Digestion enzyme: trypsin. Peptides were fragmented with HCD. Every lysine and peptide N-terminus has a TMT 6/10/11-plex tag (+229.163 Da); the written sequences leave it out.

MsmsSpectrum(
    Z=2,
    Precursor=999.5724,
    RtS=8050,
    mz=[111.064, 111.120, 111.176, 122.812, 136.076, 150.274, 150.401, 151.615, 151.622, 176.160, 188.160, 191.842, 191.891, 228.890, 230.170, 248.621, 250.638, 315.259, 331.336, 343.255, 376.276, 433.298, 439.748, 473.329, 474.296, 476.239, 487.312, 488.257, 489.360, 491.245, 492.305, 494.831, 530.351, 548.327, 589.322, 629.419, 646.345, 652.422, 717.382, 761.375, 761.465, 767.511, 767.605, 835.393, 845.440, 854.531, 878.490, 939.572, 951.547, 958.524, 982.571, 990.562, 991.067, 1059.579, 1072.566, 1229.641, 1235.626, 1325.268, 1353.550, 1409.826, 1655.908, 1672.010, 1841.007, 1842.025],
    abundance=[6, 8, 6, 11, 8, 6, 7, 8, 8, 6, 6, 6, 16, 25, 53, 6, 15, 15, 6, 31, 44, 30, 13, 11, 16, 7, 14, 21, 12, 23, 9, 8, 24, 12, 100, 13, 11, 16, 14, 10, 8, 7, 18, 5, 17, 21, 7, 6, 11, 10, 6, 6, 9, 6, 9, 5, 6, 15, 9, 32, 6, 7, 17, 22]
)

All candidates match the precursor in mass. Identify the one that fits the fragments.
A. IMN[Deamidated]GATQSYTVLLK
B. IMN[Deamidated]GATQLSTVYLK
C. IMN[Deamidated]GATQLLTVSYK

The peptide is IMN[Deamidated]GATQLSTVYLK (B). Matching b and y ions: 9 for A, 12 for B and 10 for C.

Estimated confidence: 0.98
Identified fragments: b_3 at 589.322; tag ion at 230.170; y_1 at 376.276; y_11 at 1409.826; b_1 at 343.255; b_2 at 474.296; y_3 at 652.422; a_1 at 315.259; b_5 at 717.382; y_2 at 489.360; b_4 at 646.345; p-NH3²⁺ at 991.067; imm Y at 136.076; y_13 at 1655.908; p-H2O²⁺ at 990.562; b_8 at 1059.579; y_6 at 939.572; b_10-H2O at 1229.641